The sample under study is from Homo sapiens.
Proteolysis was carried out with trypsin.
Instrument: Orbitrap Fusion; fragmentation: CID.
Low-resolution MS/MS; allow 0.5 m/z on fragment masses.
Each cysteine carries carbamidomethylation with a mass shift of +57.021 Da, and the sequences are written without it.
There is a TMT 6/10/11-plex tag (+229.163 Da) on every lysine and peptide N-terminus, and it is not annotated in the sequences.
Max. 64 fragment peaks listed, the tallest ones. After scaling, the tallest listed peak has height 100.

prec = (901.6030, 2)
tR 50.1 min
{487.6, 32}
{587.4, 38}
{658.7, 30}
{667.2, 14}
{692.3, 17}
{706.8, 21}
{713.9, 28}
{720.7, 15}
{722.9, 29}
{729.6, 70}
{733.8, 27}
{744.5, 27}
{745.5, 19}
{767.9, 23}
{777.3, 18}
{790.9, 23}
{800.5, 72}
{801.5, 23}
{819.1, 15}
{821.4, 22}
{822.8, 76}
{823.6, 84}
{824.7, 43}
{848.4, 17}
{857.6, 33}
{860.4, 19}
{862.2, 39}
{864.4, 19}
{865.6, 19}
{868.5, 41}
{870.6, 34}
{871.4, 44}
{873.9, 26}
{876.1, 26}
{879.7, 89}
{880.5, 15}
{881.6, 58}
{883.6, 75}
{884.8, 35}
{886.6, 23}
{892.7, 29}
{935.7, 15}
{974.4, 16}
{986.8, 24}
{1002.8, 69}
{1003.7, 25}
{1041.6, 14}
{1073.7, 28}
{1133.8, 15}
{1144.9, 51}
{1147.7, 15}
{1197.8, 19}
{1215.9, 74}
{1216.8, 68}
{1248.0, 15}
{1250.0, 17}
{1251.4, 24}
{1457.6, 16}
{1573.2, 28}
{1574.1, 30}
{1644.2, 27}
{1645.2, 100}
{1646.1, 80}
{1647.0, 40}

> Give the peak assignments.
733.8 = y(2) +KK, 1002.8 = y(5) +TPA, 1073.7 = y(6) +A, 1144.9 = y(7) +A, 1215.9 = y(8) +A, 587.4 = b(1) +K, 658.7 = b(2) +A, 729.6 = b(3) +A, 800.5 = b(4) +A, 1197.8 = y(8)-H2O, 892.7 = parent-H2O++, 801.5 = b(4) M+1, 1003.7 = y(5) M+1, 1216.8 = y(8) M+1

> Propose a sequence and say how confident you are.
KAAATPAKK (confidence 95%)

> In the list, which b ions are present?
b1, b2, b3 and b4.

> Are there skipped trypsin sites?
Cleavage did not occur after K1 and K8; the total is 2.

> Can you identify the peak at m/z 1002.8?
At m/z 1002.8: y(5), corresponding to the last 5 residues (TPAKK), charge 1+.